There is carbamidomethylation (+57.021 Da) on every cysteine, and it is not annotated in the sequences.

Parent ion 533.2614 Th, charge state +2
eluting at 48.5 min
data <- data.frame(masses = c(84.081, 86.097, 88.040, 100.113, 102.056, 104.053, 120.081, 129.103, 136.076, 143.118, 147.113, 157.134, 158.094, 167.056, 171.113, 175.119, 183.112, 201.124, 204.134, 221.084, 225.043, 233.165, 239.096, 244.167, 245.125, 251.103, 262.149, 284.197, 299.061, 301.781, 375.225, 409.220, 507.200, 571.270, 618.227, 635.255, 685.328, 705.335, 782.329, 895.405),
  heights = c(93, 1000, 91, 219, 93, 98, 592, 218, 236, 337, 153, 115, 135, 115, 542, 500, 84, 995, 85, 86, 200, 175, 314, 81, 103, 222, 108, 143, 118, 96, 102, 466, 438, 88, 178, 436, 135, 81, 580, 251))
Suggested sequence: VALFQGCDR - high
Molecular formula: C45H72N14O14S; Error: +0.9 ppm; Cleavages seen: 5 of 8; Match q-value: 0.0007; Observed mass: 1064.508 Da; Stretches of unproven order: V1-A2, G6-D8
Fragment ions:
y1	175.119
y4	507.200
y5	635.255
y6	782.329
y7	895.405
b2	171.113
b3	284.197
y1-17	158.094
y5-17	618.227
a2	143.118
Imm-L/I	86.097
Imm-D	88.040
Imm-F	120.081

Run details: The study's record names Bos taurus and Mus musculus. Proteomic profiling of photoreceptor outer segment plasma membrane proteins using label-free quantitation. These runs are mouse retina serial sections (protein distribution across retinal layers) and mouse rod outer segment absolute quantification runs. Recorded for this sample: material: retina serial section; section number: 5. Protease used: trypsin. MS2 spectra: HCD, acquired on Q Exactive HF.